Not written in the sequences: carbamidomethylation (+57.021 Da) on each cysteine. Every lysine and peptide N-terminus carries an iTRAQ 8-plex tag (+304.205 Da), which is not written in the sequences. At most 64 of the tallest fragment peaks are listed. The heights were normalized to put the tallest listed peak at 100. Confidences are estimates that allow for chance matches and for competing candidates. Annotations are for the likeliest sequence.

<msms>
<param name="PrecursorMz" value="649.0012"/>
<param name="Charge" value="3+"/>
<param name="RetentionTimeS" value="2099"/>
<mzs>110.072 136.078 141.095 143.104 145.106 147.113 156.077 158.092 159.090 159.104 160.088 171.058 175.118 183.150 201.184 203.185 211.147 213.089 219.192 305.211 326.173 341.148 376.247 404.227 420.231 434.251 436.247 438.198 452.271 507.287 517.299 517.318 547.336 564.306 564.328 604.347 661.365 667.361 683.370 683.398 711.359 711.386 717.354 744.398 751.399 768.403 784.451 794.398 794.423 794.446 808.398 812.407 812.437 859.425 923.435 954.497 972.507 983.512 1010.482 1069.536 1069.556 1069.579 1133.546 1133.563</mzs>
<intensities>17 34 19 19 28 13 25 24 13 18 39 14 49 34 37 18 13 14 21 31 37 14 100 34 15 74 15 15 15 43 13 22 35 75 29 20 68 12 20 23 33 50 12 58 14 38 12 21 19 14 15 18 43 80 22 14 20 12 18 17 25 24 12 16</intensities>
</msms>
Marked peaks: {"y1 +R": 175.118, "y4 +ASA": 404.227, "y5 +L": 517.318, "y6 +S": 604.347, "y7 +G": 661.365, "y8 +M(ox)": 808.398, "y9 +D": 923.435, "y11 +PL": 1133.563, "b1 +A": 376.247, "b2 +M": 507.287, "b3 +G": 564.306, "b4 +F": 711.386, "b5 +T": 812.437, "y1-NH3": 158.092, "y8-CH4SO": 744.398, "y9-CH4SO": 859.425, "b5-H2O": 794.423, "int PLD": 326.173, "whole tag": 305.211}
Interpretation: AMGFTPLDM(ox)GSLASAR 90%
Mods: oxidation on M9; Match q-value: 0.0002; Organism: Mus musculus; Precursor neutral mass: 1943.982 Da

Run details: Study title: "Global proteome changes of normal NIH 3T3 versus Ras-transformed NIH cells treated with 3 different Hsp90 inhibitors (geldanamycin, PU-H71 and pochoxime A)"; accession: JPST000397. Sample origin: Mus musculus. Experimental condition: material: cultured fibroblast cells; time: 24 h treatment; medium: DMEM with 10% fetal bovine serum; mixed in run: normal NIH-3T3 and Ras-transformed NIH-3T3 cells treated with vehicle (DMSO), geldanamycin, PU-H71 or pochoxime A. The digestion used trypsin. Acquisition was done on TripleTOF 5600.